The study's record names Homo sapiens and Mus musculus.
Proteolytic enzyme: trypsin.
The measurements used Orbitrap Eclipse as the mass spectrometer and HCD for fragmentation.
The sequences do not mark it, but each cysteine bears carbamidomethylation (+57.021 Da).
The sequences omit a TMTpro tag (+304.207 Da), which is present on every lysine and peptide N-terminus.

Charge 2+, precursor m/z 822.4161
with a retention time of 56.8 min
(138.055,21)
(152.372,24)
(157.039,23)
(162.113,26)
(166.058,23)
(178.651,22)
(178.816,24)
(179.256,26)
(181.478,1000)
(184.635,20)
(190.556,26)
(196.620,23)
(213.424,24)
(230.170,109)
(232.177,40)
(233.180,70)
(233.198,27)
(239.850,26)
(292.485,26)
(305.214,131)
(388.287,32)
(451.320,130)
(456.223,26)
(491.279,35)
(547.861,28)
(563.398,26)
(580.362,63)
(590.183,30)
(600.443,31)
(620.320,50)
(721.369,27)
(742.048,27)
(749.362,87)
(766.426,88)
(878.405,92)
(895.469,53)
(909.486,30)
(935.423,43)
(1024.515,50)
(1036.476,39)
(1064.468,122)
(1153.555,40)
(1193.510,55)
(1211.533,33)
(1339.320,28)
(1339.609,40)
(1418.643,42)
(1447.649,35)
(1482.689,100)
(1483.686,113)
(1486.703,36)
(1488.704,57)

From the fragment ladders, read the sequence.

The neutral mass is 1642.818 Da for the 2+ precursor at m/z 822.4161.

Reading from the C-terminal end, the y series starts at water plus a proton (19.018):
y1 451.320: +432.302 = K(+304.21)
y2 580.362: +129.042 = E
y ion 766.426: +186.064 = a gap, perhaps W, or A + D, or E + G
y ion 895.469: +129.043 = E
y ion 1024.515: +129.046 = E
y ion 1153.555: +129.040 = E
The last y ion falls 490.27 short of MH+, which corresponds to a gap, perhaps W, or A + D, or E + G, after taking off the terminal +304.21

The b series is read from the N-terminus and starts from a proton (1.007):
b ion 491.279: +490.272 = a gap, perhaps W, or A + D, or E + G, after taking off the terminal +304.21
b ion 620.320: +129.041 = E
b ion 749.362: +129.042 = E
b ion 878.405: +129.043 = E
b ion 935.423: +57.018 = G
b ion 1064.468: +129.045 = E
b ion 1193.510: +129.042 = E
MH+ - H2O - last b ion: 432.30 = K(+304.21)

From these steps alone: [490.272 Da]EEEGEEK.

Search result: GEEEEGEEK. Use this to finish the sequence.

[TMTpro]-GE accounts for the 490.272 gap (calc. 490.271).
Peptide mass: 1642.818 Da (calculated).

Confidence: firm, 99%
Peak identities: 305.214: whole tag | 451.320: y1 | 491.279: b2 | 580.362: y2 | 620.320: b3 | 721.369: a4 | 749.362: b4 | 766.426: y4 | 878.405: b5 | 895.469: y5 | 935.423: b6 | 1024.515: y6 | 1036.476: a7 | 1064.468: b7 | 1153.555: y7 | 1193.510: b8